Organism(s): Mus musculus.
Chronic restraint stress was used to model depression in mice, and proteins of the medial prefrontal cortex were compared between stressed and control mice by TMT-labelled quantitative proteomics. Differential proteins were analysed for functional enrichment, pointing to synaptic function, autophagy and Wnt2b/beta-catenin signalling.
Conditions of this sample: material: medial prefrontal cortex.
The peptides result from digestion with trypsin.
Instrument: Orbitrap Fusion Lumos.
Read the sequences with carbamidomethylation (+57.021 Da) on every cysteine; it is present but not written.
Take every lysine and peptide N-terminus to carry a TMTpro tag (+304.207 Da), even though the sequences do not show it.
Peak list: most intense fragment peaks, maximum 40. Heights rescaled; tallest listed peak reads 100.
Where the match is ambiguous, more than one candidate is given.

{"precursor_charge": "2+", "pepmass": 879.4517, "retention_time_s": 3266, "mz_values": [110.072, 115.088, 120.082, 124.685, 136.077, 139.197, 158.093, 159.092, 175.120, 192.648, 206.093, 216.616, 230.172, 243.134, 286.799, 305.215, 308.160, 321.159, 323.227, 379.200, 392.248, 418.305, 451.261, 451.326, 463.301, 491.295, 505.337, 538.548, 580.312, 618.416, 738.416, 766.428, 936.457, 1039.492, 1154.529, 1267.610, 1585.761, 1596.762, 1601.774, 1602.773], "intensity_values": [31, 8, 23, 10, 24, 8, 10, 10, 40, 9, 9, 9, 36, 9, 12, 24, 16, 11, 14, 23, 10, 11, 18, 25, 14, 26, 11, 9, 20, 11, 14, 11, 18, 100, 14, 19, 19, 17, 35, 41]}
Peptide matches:
#1 WIDGCLEELYR: 99%
Precursor mass error: +6.2 ppm
Share of listed intensity explained: 46%
Bond coverage: 7 of 10
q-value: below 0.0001
Species: Mus musculus
Interpreted peaks:
imm. Y 136.077
y1-NH3+ 158.093
imm. W 159.092
y1+ 175.120
int. LE 243.134
cleaved tag 305.215
y2-NH3+ 321.159
y3+ 451.261
a1+ 463.301
b1+ 491.295
y4+ 580.312
b5+ 936.457
y8+ 1039.492
y9+ 1154.529
y10+ 1267.610